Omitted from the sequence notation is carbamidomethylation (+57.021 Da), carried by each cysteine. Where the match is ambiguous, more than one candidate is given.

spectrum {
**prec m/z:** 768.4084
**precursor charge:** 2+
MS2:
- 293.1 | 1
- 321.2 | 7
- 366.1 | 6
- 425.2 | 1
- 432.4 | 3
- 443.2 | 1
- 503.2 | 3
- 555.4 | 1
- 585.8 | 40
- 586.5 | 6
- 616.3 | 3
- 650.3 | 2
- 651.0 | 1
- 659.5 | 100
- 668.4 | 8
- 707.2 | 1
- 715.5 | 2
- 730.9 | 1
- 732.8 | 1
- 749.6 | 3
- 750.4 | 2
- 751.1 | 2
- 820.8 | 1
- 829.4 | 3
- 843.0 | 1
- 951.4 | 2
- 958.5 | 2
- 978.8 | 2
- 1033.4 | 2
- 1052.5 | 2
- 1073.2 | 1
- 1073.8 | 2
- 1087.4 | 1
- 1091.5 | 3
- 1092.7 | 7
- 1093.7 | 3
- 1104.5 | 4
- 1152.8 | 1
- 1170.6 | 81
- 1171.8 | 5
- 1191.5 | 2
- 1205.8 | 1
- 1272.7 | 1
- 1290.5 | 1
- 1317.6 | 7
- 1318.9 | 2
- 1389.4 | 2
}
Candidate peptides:
1. AFFPDENVLASVVK 0.99
Elemental formula: C72H110N16O21
Theoretical neutral mass: 1534.8031 Da
Matched intensity: 78%
Bond coverage: 10 of 13
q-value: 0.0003
Protein match: phosphoribosylformylglycinamidine synthase (Os05g0104650, B9FM04)
Position in protein: 1317-1330
Observed mass: 1534.802 Da
Interpreted peaks:
mz,ion
432.4,y4+
503.2,y5+
616.3,y6+
715.5,y7+
829.4,y8+
958.5,y9+
1170.6,y11+
585.8,y11++
1317.6,y12+
659.5,y12++
366.1,b3+
707.2,b6+
1033.4,b9+
1104.5,b10+
1191.5,b11+
1290.5,b12+
650.3,y12-H2O++
1087.4,b10-NH3+

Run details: Organism(s): Oryza sativa. Sample details: material: undifferentiated cultured cells; extract: tryptic digest. Enzyme used for proteolysis: trypsin. The data come from LTQ Orbitrap. Fragment m/z values are accurate only to about 0.5.